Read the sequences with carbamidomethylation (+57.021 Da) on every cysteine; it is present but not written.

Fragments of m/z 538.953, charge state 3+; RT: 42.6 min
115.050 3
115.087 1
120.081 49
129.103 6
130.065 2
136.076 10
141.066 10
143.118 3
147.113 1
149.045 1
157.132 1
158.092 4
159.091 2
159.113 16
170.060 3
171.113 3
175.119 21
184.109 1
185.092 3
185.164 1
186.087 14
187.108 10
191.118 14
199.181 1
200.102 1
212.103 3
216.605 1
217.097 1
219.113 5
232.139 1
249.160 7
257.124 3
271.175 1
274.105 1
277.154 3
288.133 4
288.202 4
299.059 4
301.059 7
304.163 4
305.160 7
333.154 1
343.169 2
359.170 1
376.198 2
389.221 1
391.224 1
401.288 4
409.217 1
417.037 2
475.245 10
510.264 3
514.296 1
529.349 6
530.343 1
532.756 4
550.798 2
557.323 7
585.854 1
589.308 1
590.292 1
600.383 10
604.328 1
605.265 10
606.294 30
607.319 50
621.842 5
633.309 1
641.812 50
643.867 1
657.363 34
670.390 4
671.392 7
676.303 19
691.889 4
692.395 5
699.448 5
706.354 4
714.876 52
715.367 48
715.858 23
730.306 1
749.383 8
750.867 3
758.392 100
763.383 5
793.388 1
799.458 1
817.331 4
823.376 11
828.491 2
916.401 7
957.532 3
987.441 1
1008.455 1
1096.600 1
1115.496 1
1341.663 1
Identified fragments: 175.119: y1; 288.202: y2; 401.288: y3; 529.349: y4; 600.383: y5; 699.448: y6; 828.491: y7; 957.532: y8; 557.323: y9(2+); 621.842: y10(2+); 657.363: y11(2+); 714.876: y12(2+); 758.392: y13(2+); 187.108: b2; 916.401: b8; 158.092: y1-NH3; 271.175: y2-NH3; 749.383: y13-H2O(2+); 159.113: a2; 274.105: SDA internal
Peptide: VSDAEREEVAQLLR, 0.99
Modified residues: none
Elemental formula: C67H115N21O25
Matched intensity: 37%
Bonds covered: 13 of 13
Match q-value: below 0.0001
Precursor neutral mass: 1613.837 Da
Another precursor seems to contribute: GGAFAFDRADPTSFR/3 at m/z 538.93, with 115.050: b2; 186.087: b3; 333.154: b4; 409.217: y3; 510.264: y4; 607.319: y5; 793.388: y7; 1008.455: b10

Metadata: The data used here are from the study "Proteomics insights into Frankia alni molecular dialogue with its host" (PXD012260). The material is from Frankia alni ACN14a. Recorded for this sample: strain: ACN14a. The protease used was trypsin. These spectra were measured on Q Exactive.